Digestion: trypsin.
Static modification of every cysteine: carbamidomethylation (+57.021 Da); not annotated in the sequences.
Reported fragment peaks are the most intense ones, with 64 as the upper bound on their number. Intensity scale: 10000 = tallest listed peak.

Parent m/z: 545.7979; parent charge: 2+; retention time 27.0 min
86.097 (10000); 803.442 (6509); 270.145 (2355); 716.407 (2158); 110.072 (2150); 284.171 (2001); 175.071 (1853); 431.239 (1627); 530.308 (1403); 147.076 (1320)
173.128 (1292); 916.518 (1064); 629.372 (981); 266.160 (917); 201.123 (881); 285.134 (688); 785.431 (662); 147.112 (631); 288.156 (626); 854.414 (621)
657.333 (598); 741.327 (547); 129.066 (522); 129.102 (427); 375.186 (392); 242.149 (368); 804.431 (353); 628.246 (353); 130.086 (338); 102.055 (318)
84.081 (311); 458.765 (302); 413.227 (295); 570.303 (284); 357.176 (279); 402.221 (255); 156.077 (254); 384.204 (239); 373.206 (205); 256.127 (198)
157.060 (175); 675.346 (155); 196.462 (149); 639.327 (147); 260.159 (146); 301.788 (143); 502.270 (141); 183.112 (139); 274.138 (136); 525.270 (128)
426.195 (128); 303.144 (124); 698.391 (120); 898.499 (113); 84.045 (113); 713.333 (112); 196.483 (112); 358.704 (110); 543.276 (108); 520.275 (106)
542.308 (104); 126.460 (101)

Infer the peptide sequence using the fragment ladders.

The neutral mass calculated from the precursor m/z 545.7979 and charge 2+ is 1089.581 Da.

We read the y series from the C-terminus, starting from water plus a proton (19.018):
y1 147.112: +128.094 = K
y2 284.171: +137.059 = H
y3 431.239: +147.068 = F
y4 530.308: +99.069 = V
y5 629.372: +99.064 = V
y6 716.407: +87.035 = S
y7 803.442: +87.035 = S
y8 916.518: +113.076 = L/I
Step from the last y ion to MH+: 174.07 = a mass that would fit S + S

With a proton (1.007) as the starting point, the b ladder from the N-terminus reads:
b2 175.071: +174.064 = a mass that would fit S + S
b3 288.156: +113.085 = L/I
b4 375.186: +87.030 = S

The steps fix (174.064 Da)LSSVVFHK, where a mass stands for residues that they leave open. Mass does not tell L from I, so L stands for either.

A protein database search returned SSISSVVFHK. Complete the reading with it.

The gap of 174.064 is SS, calculated 174.064.
The peptide's calculated mass is 1089.582 Da.

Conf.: very high, 99%
Peak identities: immonium K-NH3 84.081 | immonium L/I 86.097 | immonium H 110.072 | y1-H2O 129.102 | y1-NH3 130.086 | a2 147.076 | y1 147.112 | b2-H2O 157.060 | int(SI-CO) 173.128 | b2 175.071 | int(SI-H2O) 183.112 | int(SI) 201.123 | int(SSV-H2O) 256.127 | a3 260.159 | y2-H2O 266.160 | b3-H2O 270.145 | int(SSV) 274.138 | y2 284.171 | int(FH) 285.134 | b3 288.156 | b4-H2O 357.176 | y6(2+) 358.704 | int(SSVV) 373.206 | b4 375.186 | int(VFH) 384.204 | y7(2+) 402.221 | y3-H2O 413.227 | y3 431.239 | y8(2+) 458.765 | y4 530.308 | b6-H2O 543.276 | y5 629.372 | y6-H2O 698.391 | y6 716.407 | y7-H2O 785.431 | y7 803.442 | y8 916.518